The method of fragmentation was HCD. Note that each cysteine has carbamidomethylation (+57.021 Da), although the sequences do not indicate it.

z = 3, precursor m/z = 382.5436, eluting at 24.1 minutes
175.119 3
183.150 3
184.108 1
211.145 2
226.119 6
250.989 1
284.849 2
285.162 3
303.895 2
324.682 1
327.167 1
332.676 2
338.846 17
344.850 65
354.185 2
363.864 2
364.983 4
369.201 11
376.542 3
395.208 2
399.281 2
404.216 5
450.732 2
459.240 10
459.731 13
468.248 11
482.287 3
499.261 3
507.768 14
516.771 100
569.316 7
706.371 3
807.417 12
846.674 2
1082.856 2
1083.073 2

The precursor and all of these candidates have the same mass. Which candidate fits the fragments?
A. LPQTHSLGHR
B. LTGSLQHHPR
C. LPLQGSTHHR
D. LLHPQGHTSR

It is A, LPQTHSLGHR. A count of matched b and y ions gives 12 for A, 3 for B, 4 for C and 2 for D.

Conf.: firm
Ions assigned: y_1 175.119, y_3 369.201, y_4 482.287, y_5 569.316, y_5^2 285.162, y_6 706.371, y_7 807.417, y_7^2 404.216, y_8^2 468.248, y_9^2 516.771, y_9^3 344.850, b_2 211.145, b_6^2 332.676, y_7-H2O^2 395.208, y_8-H2O^2 459.240, y_8-NH3^2 459.731, y_9-H2O^2 507.768, a_2 183.150, parent-H2O^3 376.542, int(PQ) 226.119, int(PQT) 327.167